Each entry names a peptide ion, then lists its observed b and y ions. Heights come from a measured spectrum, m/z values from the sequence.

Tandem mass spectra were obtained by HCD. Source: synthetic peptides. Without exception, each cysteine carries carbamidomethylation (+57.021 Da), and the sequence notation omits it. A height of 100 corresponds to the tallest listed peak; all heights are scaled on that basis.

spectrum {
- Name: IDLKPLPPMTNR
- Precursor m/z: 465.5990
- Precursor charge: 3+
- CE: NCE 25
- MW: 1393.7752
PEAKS
175.119 (2) [y1]  229.118 (13) [b2]  284.179 (1) [b5 2+]  309.655 (6) [y5 2+]
340.721 (2) [b6 2+]  342.202 (2) [b3]  358.181 (47) [y6 2+]  389.247 (14) [b7 2+]
390.210 (12) [y3]  437.773 (2) [b8 2+]  463.250 (3) [y8 2+]  470.297 (1) [b4]
521.250 (15) [y4]  527.297 (5) [y9 2+]  567.350 (7) [b5]  583.839 (6) [y10 2+]
618.303 (100) [y5]  641.353 (14) [y11 2+]  680.434 (38) [b6]  715.356 (12) [y6]
777.487 (2) [b7]  925.492 (16) [y8]
}

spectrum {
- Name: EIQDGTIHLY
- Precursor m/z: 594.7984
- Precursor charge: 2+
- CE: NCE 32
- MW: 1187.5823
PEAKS
182.081 (55) [y1]  243.134 (22) [b2]  295.165 (16) [y2]  323.682 (4) [y5 2+]
352.192 (11) [y6 2+]  371.193 (5) [b3]  432.224 (100) [y3]  473.735 (7) [y8 2+]
545.308 (26) [y4]  646.356 (12) [y5]  703.377 (43) [y6]  818.404 (76) [y7]
946.463 (35) [y8]
}

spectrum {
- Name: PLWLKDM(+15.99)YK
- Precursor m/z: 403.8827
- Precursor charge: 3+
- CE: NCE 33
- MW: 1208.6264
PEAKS
147.113 (83) [y1]  211.144 (100) [b2]  310.176 (61) [y2]  350.670 (9) [y5 2+]
377.218 (10) [b6 2+]  397.223 (50) [b3]  407.212 (14) [y6 2+]  450.736 (3) [b7 2+]
457.212 (46) [y3]  500.252 (38) [y7 2+]  510.307 (12) [b4]  556.794 (13) [y8 2+]
572.238 (87) [y4]  700.333 (81) [y5]  753.429 (2) [b6]  813.417 (71) [y6]
999.497 (7) [y7]
}

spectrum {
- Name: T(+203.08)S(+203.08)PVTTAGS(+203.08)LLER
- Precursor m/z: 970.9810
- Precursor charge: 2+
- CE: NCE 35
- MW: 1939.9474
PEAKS
175.119 (100) [y1]  304.162 (15) [y2]  417.246 (20) [y3]  530.330 (23) [y4]
820.441 (18) [y5]  877.463 (57) [y6]  948.500 (61) [y7]  1049.547 (39) [y8]
1150.595 (61) [y9]  1346.716 (75) [y11]
}

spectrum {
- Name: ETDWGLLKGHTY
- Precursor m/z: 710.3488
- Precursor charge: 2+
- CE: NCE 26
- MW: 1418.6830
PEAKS
182.081 (100) [y1]  231.098 (11) [b2]  283.129 (26) [y2]  346.124 (17) [b3]
477.209 (15) [y4]  532.204 (6) [b4]  537.790 (36) [y9 2+]  569.288 (17) [b10 2+]
589.225 (7) [b5]  595.304 (24) [y10 2+]  605.304 (27) [y5]  619.812 (38) [b11 2+]
645.828 (15) [y11 2+]  702.309 (17) [b6]  718.388 (32) [y6]  815.393 (7) [b7]
831.472 (11) [y7]  888.494 (50) [y8]  1074.573 (22) [y9]  1137.569 (23) [b10]
1189.600 (12) [y10]
}

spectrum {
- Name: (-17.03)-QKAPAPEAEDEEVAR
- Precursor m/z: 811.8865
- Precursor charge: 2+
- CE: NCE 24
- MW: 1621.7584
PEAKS
175.119 (4) [y1]  240.134 (11) [b2]  246.156 (4) [y2]  311.171 (17) [b3]
345.224 (3) [y3]  408.224 (7) [b4]  474.267 (3) [y4]  479.261 (72) [b5]
572.759 (46) [y10 2+]  576.314 (2) [b6]  603.310 (12) [y5]  608.278 (5) [y11 2+]
656.804 (85) [y12 2+]  692.323 (37) [y13 2+]  705.357 (11) [b7]  718.337 (6) [y6]
776.394 (4) [b8]  847.379 (9) [y7]  905.436 (2) [b9]  918.416 (16) [y8]
1020.463 (9) [b10]  1047.459 (4) [y9]  1144.512 (100) [y10]  1149.506 (2) [b11]
1215.549 (8) [y11]  1312.602 (18) [y12]  1377.617 (2) [b13]  1383.639 (3) [y13]
}

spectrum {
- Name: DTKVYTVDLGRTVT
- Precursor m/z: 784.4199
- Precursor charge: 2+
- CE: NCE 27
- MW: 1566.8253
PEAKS
217.082 (3) [b2]  345.177 (29) [b3]  444.245 (75) [b4]  476.283 (3) [y4]
533.304 (16) [y5]  607.309 (19) [b5]  624.833 (5) [b11 2+]  646.388 (32) [y6]
675.357 (13) [b12 2+]  676.383 (29) [y12 2+]  708.356 (6) [b6]  724.891 (28) [b13 2+]
726.906 (32) [y13 2+]  761.415 (34) [y7]  807.425 (7) [b7]  860.484 (22) [y8]
922.452 (6) [b8]  961.531 (48) [y9]  1035.536 (2) [b9]  1124.595 (100) [y10]
1223.663 (38) [y11]  1248.658 (1) [b11]  1351.758 (2) [y12]
}

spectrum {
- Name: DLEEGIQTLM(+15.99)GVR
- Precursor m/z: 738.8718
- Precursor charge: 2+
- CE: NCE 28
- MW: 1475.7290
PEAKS
175.119 (43) [y1]  229.118 (100) [b2]  331.209 (46) [y3]  358.161 (50) [b3]
478.244 (32) [y4]  487.203 (21) [b4]  544.225 (39) [b5]  591.328 (25) [y5]
624.816 (18) [y11 2+]  657.309 (21) [b6]  692.376 (57) [y6]  785.368 (4) [b7]
820.435 (79) [y7]  933.519 (11) [y8]  990.540 (46) [y9]  1119.583 (18) [y10]
}

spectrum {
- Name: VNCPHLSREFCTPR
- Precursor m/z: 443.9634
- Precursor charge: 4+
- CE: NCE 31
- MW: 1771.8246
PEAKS
214.119 (2) [b2]  272.172 (3) [y2]  373.219 (2) [y3]  434.884 (26) [y10 3+]
467.235 (20) [y11 3+]  483.235 (1) [y7 2+]  520.578 (10) [y12 3+]  526.751 (18) [y8 2+]
533.250 (3) [y4]  558.593 (10) [y13 3+]  583.293 (36) [y9 2+]  651.822 (25) [y10 2+]
680.318 (2) [y5]  700.349 (100) [y11 2+]  780.364 (2) [y12 2+]  809.361 (1) [y6]
}

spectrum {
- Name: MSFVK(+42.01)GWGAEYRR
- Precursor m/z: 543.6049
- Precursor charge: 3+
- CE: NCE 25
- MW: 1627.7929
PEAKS
219.080 (8) [b2]  366.148 (4) [b3]  376.196 (1) [y6 2+]  465.217 (2) [b4]
469.236 (1) [y7 2+]  497.746 (23) [y8 2+]  582.799 (38) [y9 2+]  632.333 (37) [y10 2+]
635.322 (1) [b5]  705.867 (68) [y11 2+]  749.383 (100) [y12 2+]
}

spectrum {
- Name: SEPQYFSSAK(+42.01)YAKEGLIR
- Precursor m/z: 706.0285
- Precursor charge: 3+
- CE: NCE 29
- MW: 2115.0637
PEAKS
175.119 (6) [y1]  217.082 (11) [b2]  288.203 (3) [y2]  393.745 (2) [y7 2+]
458.309 (5) [y4]  560.330 (2) [y9 2+]  587.351 (6) [y5]  595.848 (3) [y10 2+]
639.364 (9) [y11 2+]  682.880 (23) [y12 2+]  715.446 (5) [y6]  756.414 (45) [y13 2+]
786.483 (6) [y7]  837.946 (100) [y14 2+]  901.975 (23) [y15 2+]  949.547 (8) [y8]
950.502 (51) [y16 2+]  1119.652 (3) [y9]  1364.753 (5) [y12]
}